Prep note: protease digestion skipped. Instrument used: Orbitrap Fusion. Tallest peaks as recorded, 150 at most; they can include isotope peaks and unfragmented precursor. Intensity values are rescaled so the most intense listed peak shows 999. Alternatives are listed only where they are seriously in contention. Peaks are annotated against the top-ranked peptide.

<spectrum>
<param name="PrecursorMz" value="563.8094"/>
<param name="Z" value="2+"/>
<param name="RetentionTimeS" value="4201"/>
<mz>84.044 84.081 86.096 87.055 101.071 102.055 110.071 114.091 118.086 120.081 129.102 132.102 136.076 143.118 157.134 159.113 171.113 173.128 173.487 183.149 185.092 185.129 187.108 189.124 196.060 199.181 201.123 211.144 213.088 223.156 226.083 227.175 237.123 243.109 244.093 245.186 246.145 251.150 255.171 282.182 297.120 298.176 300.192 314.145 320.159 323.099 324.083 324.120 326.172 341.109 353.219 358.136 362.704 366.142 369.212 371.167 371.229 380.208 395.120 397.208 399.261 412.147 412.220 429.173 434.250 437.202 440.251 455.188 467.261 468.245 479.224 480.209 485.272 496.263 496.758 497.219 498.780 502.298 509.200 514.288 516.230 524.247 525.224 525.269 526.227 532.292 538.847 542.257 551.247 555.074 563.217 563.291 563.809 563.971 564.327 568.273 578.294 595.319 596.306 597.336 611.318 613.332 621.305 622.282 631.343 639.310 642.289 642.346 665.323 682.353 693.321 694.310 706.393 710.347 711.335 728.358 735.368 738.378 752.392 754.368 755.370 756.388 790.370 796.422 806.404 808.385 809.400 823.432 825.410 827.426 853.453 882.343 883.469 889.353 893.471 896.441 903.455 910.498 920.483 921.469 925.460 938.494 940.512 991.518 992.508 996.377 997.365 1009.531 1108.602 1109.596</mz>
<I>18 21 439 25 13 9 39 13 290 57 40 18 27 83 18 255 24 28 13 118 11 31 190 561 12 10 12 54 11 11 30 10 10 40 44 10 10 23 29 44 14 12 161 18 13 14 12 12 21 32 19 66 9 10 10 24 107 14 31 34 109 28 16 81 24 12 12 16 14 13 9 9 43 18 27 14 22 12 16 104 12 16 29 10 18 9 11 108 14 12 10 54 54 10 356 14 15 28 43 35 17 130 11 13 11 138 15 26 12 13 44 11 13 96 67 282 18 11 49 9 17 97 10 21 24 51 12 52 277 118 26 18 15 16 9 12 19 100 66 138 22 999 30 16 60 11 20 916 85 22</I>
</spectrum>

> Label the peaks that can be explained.
imm Q-NH3 at 84.044, imm L/I at 86.096, imm N at 87.055, imm Q at 101.071, y_1 at 118.086, int. IA-CO at 157.134, a_2 at 159.113, y_2-H2O at 171.113, int. PI-CO at 183.149, int. DP-CO at 185.092, int. IA at 185.129, b_2 at 187.108, y_2 at 189.124, int. PI at 211.144, int. DP at 213.088, int. NQ at 243.109, int. QD at 244.093, b_3-H2O at 282.182, b_3 at 300.192, int. ANQ at 314.145, int. DPI at 326.172, b_4-H2O at 353.219, int. NQD at 358.136, b_4 at 371.229, int. DPIA at 397.208, y_4 at 399.261, int. ANQD at 429.173, int. NQDP at 455.188, b_5-H2O at 467.261, b_5-NH3 at 468.245, b_5 at 485.272, y_5 at 514.288, prec++ at 563.809, b_6-H2O at 595.319, b_6-NH3 at 596.306, b_6 at 613.332, y_6 at 642.346, b_7-H2O at 710.347, b_7-NH3 at 711.335, b_7 at 728.358, y_7-H2O at 738.378, y_7 at 756.388, b_8-NH3 at 808.385, b_8 at 825.410, y_8 at 827.426, a_9 at 910.498, b_9-H2O at 920.483, b_9-NH3 at 921.469, b_9 at 938.494, y_9 at 940.512, b_10-H2O at 991.518, b_10-NH3 at 992.508, b_10 at 1009.531

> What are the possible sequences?
SVIANQDPIAV [99%]

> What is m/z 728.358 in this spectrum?
The peak at m/z 728.358 is b_7: the first 7 residues (SVIANQD), charge 1+.

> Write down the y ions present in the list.
y1, y2, y4, y5, y6, y7, y8 and y9.